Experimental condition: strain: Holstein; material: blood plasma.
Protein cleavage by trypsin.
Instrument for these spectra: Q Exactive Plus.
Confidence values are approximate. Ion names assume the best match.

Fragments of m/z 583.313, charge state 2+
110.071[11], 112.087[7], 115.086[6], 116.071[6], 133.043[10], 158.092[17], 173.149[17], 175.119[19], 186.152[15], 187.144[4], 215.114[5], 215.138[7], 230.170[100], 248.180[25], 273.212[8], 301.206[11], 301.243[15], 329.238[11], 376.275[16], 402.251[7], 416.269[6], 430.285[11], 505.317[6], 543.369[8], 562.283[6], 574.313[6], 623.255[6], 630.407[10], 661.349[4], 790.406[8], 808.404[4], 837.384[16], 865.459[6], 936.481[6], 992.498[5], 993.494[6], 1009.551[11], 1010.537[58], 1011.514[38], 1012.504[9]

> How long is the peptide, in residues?
Length: 9 residues.

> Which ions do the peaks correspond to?
imm(R-NH3) 112.087, imm(C(cam)) 133.043, y1-NH3 158.092, y1 175.119, y2-NH3 215.114, cleaved tag 230.170, a1 301.243, b1 329.238, b2 430.285, b3 543.369, y6 623.255, b4 630.407, y8 837.384

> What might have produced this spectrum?
* [+229.1629]-VTISC[+57.0215]SGGR | firm